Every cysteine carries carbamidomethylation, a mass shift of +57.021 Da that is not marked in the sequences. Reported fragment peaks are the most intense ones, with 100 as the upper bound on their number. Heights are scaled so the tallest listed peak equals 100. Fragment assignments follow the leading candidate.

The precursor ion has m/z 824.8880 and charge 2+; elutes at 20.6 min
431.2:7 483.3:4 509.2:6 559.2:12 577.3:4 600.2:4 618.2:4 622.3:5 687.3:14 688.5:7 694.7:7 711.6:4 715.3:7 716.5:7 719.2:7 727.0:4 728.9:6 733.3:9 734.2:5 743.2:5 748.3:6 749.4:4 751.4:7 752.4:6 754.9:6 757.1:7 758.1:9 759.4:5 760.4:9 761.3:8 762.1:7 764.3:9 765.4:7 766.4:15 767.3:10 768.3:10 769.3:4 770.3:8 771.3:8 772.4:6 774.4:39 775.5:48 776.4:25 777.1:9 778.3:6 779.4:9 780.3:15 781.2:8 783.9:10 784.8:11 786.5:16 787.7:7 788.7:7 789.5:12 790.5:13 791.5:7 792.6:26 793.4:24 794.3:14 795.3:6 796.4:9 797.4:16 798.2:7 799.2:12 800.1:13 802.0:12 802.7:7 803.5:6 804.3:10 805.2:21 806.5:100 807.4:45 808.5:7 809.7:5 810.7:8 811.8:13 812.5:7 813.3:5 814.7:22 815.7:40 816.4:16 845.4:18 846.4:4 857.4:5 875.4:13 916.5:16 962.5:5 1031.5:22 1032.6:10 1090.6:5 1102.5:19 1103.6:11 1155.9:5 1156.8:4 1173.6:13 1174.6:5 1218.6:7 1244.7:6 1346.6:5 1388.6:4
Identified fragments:
- 431.2: y3
- 559.2: y4
- 687.3: y5
- 774.4: y6
- 845.4: y7
- 916.5: y8
- 1031.5: y9
- 1102.5: y10
- 1173.6: y11
- 1244.7: y12
- 1388.6: y14
- 751.4: y15^2
- 618.2: b7
- 733.3: b8
- 804.3: b9
- 875.4: b10
- 962.5: b11
- 1090.6: b12
- 1218.6: b13
- 1346.6: b14
- 600.2: b7-18
- 715.3: b8-18
- 857.4: b10-18
- 815.7: prec-18^2
- 688.5: y5 isotope
- 734.2: b8 isotope
- 846.4: y7 isotope
- 1032.6: y9 isotope
- 1103.6: y10 isotope
- 1174.6: y11 isotope
Plausible peptides:
  M[Oxidation]LGSAAADAASQQQQR (confidence 99%)
Modifications: oxidation on M1 | Chemical formula: C64H109N23O26S | Explained intensity: 29% | Source protein: Uncharacterized protein (CHLRE_06g278203v5, A0A2K3DP46) | Precursor neutral mass: 1647.761 Da

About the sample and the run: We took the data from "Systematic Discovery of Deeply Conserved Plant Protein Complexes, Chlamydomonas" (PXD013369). Organism(s): Chlamydomonas reinhardtii. Sample details: run type: fraction series; material: whole cells; fraction: 50. The protein sample was treated with trypsin for digestion. Which fragmentation method? CID. Fragment masses are of low resolution, good to about 0.5 m/z.